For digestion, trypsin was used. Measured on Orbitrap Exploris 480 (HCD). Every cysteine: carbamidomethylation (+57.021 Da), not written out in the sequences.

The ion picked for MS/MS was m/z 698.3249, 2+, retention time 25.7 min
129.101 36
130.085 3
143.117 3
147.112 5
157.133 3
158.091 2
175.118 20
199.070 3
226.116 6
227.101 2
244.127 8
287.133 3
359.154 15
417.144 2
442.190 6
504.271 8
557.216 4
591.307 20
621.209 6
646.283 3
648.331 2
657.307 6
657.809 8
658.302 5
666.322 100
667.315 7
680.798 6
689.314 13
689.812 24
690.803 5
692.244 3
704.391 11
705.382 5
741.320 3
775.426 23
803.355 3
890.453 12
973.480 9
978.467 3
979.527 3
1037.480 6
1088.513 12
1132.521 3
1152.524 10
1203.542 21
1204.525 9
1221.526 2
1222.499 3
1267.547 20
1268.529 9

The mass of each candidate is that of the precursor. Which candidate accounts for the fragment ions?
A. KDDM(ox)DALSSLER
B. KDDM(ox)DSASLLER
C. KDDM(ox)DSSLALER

KDDM(ox)DALSSLER (A). The b and y ion matches total 14 for A, 10 for B and 10 for C.

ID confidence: almost certain, 99%
Labelled peaks:
mz,ion
158.091,y1-NH3+
175.118,y1+
226.116,b2-H2O+
227.101,b2-NH3+
244.127,b2+
287.133,y2-NH3+
359.154,b3+
442.190,b4-CH4SO+
504.271,y4+
557.216,b5-CH4SO+
591.307,y5+
621.209,b5+
666.322,precursor-CH4SO++
689.314,precursor-H2O++
689.812,precursor-NH3++
692.244,b6+
704.391,y6+
775.426,y7+
890.453,y8+
1037.480,y9+
1088.513,y10-CH4SO+
1152.524,y10+
1203.542,y11-CH4SO+
1221.526,b11+
1267.547,y11+